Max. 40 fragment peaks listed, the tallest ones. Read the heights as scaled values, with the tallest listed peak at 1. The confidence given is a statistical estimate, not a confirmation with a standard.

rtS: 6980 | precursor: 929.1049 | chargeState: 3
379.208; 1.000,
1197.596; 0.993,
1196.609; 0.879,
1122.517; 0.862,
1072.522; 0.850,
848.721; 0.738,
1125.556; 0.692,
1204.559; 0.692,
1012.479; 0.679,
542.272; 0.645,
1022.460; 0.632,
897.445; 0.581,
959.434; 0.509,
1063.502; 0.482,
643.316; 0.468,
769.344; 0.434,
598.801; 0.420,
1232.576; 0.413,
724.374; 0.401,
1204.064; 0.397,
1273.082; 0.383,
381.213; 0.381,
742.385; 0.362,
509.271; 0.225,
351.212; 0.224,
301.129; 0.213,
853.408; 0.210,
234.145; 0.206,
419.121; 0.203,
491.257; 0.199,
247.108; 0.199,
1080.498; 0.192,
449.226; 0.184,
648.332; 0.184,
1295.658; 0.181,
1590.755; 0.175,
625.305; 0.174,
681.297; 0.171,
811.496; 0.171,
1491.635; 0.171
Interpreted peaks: 234.145 y2 +SK, 381.213 y3 +F, 509.271 y4 +Q, 769.344 y6 +EM, 897.445 y7 +K, 449.226 y7(2+), 1012.479 y8 +D, 1125.556 y9 +L, 1196.609 y10 +A, 598.801 y10(2+), 1295.658 y11 +V, 648.332 y11(2+), 1022.460 y17(2+), 1122.517 y19(2+) +TV, 1204.064 y20(2+) +Y, 848.721 y21(3+) +H, 379.208 b4, 542.272 b5 +Y, 643.316 b6 +T, 742.385 b7 +V, 959.434 b9 +GC[Carbamidomethyl], 1072.522 b10 +L, 681.297 b12(2+) +C[Carbamidomethyl]E, 491.257 y4-H2O, 625.305 b6-H2O, 724.374 b7-H2O, 351.212 a4, 301.129 int HY, 419.121 int C[Carbamidomethyl]EE, 1204.559 y20(2+) M+1
Potential peptides:
  AAVHYTVGC[Carbamidomethyl]LC[Carbamidomethyl]EEVALDKEMQFSK | 99%
Molecular formula: C120H189N31O39S3; Intensity explained: 80%; Protein: Centromere protein S (CENPS, Q8N2Z9); Precursor neutral mass: 2784.293 Da; Order not shown by the fragments: A1-V3, G8-C9, C11-E12, E19-M20, S23-K24

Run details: The sample is from Homo sapiens. Conditions of this sample: strain: K562; treatment: none (nuclear proteome); extract: nuclear extract, FASP digest; method: label-free, SAX fractionation; fraction: SAX pH 4. The proteins had been digested by trypsin. Fragmentation | HCD.